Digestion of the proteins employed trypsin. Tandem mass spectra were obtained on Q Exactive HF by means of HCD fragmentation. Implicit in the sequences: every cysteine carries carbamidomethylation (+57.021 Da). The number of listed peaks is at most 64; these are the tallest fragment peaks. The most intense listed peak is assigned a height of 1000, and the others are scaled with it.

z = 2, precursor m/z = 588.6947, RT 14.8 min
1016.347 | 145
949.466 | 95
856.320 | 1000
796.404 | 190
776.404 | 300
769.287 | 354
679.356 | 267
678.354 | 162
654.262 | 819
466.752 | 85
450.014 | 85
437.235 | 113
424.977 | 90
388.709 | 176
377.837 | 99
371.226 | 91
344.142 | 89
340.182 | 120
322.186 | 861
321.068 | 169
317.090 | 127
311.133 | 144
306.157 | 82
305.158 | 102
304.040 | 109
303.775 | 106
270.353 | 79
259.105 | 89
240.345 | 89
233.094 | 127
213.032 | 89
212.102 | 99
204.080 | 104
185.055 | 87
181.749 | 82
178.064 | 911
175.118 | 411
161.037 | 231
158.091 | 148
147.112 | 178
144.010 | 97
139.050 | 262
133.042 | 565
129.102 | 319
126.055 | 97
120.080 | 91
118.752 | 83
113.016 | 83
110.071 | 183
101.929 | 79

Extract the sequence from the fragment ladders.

Precursor record: m/z 588.6947 | charge 2+ | neutral mass 1175.375 Da.

The y series goes from the C-terminus, and its starting value is water plus a proton (19.018):
y1 175.118: +156.100 = R
y2 322.186: +147.068 = F
y(n) 654.262: +332.076 = an unresolved gap
y(n) 769.287: +115.025 = D
y(n) 856.320: +87.033 = S
y(n) 1016.347: +160.027 = C(+57.02)
Going from the last y ion to the whole peptide (MH+): 160.04 = C(+57.02)

The steps fix CCSD[332.076]FR, where a mass stands for residues that they leave open.

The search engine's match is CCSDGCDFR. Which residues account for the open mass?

Gap 332.076 -> GC(+57.02)D (332.079)
The peptide's calculated mass is 1175.379 Da.

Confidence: 99%
What each peak is: 120.080 (F immonium); 133.042 (a1); 158.091 (y1-NH3); 175.118 (y1); 305.158 (y2-NH3); 321.068 (b2); 322.186 (y2); 654.262 (y5); 769.287 (y6); 856.320 (y7); 1016.347 (y8)